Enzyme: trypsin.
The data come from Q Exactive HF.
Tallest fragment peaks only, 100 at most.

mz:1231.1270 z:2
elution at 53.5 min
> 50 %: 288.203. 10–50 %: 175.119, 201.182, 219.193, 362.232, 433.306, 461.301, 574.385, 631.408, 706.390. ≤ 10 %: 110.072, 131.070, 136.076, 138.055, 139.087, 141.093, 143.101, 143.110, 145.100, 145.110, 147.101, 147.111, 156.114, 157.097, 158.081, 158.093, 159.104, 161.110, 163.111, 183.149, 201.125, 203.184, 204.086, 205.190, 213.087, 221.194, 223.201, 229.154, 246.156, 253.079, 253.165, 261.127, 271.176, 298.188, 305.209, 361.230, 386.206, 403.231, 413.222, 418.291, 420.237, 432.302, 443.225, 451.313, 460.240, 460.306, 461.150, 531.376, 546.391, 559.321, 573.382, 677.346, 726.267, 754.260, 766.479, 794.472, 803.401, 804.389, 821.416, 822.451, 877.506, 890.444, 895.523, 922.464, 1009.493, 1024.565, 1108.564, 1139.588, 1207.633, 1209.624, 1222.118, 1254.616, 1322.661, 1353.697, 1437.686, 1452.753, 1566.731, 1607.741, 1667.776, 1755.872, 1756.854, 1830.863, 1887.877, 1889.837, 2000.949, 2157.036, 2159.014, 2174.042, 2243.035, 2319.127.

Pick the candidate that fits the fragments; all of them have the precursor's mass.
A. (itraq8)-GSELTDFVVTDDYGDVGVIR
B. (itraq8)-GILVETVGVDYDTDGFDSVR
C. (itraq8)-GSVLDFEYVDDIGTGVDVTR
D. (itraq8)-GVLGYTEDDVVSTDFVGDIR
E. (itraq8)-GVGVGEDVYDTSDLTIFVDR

D, namely (itraq8)-GVLGYTEDDVVSTDFVGDIR. Matched ions (b and y): 5 for A, 2 for B, 2 for C, 29 for D and 4 for E.

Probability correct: 0.99
Fragment matches: y1 at 175.119; y2 at 288.203; y3 at 403.231; y5 at 559.321; y6 at 706.390; y7 at 821.416; y8 at 922.464; y9 at 1009.493; y10 at 1108.564; y11 at 1207.633; y12 at 1322.661; y13 at 1437.686; y14 at 1566.731; y15 at 1667.776; y17 at 1887.877; y18 at 2000.949; b1 at 362.232; b2 at 461.301; b3 at 574.385; b4 at 631.408; b5 at 794.472; b6 at 895.523; b7 at 1024.565; b8 at 1139.588; b9 at 1254.616; b10 at 1353.697; b11 at 1452.753; b14 at 1755.872; b18 at 2174.042; y1-17 at 158.093; y2-17 at 271.176; y3-17 at 386.206; y4-17 at 443.225; y7-18 at 803.401; y7-17 at 804.389; b6-18 at 877.506; a2 at 433.306; a3 at 546.391; a5 at 766.479; parent-18^2+ at 1222.118; int. VG at 157.097; int. TEDD at 461.150; imm. Y at 136.076